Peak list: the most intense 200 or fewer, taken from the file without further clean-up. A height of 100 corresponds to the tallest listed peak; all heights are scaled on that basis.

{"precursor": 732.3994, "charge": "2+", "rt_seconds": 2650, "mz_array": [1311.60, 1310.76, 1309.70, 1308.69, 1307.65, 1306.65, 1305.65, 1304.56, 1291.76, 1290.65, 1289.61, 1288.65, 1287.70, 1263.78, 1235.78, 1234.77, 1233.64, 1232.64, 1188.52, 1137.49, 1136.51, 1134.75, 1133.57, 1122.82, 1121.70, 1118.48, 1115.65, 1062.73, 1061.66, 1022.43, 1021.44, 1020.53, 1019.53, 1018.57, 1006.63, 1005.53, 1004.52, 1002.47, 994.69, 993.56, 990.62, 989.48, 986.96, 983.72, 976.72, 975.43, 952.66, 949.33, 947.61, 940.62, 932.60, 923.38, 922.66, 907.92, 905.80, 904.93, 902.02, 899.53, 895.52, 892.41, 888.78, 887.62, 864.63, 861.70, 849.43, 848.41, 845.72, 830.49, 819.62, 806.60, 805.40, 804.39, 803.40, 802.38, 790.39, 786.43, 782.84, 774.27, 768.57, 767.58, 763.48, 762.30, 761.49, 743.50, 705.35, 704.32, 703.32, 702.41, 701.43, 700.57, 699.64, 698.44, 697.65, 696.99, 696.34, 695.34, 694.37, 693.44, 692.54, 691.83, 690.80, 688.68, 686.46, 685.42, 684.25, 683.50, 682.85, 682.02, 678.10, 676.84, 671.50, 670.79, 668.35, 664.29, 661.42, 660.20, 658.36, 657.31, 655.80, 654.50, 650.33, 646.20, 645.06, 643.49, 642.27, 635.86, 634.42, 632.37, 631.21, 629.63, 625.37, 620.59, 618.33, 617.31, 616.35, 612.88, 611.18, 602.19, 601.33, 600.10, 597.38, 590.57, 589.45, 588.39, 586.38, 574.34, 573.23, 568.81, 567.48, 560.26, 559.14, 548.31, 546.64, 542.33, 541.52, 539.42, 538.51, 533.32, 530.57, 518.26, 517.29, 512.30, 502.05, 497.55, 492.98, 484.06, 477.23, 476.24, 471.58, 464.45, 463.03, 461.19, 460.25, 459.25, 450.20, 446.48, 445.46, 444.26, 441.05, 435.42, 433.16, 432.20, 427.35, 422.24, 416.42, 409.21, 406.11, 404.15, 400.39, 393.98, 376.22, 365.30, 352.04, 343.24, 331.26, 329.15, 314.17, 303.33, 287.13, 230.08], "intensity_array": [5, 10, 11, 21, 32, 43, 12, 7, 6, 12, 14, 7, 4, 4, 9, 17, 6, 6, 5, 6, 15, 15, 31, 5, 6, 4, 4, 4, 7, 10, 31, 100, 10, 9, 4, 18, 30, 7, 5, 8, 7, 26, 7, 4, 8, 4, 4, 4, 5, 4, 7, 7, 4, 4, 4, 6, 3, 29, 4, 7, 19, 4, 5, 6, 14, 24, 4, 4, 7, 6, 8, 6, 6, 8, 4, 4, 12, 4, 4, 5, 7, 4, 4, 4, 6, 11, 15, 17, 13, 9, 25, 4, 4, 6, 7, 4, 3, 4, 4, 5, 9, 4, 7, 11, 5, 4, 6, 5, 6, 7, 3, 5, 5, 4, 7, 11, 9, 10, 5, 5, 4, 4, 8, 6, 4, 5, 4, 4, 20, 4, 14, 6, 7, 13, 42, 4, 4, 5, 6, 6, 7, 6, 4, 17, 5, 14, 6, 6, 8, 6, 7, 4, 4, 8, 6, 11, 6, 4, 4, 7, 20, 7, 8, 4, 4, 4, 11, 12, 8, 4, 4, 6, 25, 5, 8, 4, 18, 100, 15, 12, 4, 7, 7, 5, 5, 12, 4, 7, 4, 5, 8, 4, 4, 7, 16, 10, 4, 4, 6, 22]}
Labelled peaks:
444.26 y4
761.49 y7
848.41 y8
947.61 y9
1004.52 y10
1133.57 y11
567.48 y11++
460.25 b2
517.29 b3
616.35 b4
1020.53 b8
1232.64 b10
1289.61 b11
542.33 y5-NH3
685.42 b5-H2O
786.43 b6-H2O
1002.47 b8-H2O
588.39 a4
331.26 b1 or y3
461.19 b2 isotope
518.26 b3 isotope
617.31 b4 isotope
849.43 y8 isotope
1005.53 y10 isotope
1021.44 b8 isotope
1134.75 y11 isotope
1290.65 b11 isotope
Proposed peptide: [+229.1629]-TEGVSTTDLVGR, very high, 99%
Mods: a TMT 6/10/11-plex tag on the N-terminus; Elemental formula: C58[13C]4H107N16[15N]O23; Error: +0.8 ppm; Protein: ethanolamine-phosphate cytidylyltransferase (PECAL_2P05830, A0A8J2S9L0); Species: Pelagomonas calceolata

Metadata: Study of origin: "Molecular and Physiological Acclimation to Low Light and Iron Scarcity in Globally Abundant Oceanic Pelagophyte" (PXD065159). This sample is of Pelagomonas calceolata origin. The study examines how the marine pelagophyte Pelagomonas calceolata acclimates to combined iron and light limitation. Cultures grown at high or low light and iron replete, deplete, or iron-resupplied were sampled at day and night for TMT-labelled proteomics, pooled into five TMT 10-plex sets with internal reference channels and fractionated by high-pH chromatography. Experimental condition: strain: CCMP1756; material: cells; medium: Aquil synthetic seawater; mixed conditions: iron replete, deplete and resupply at high and low light, day and night, plus pooled reference; fraction: 3. enzyme=trypsin. For these measurements the instrument was LTQ Orbitrap Velos and fragmentation was done by CID. Fragment masses are of low resolution, good to about 0.5 m/z.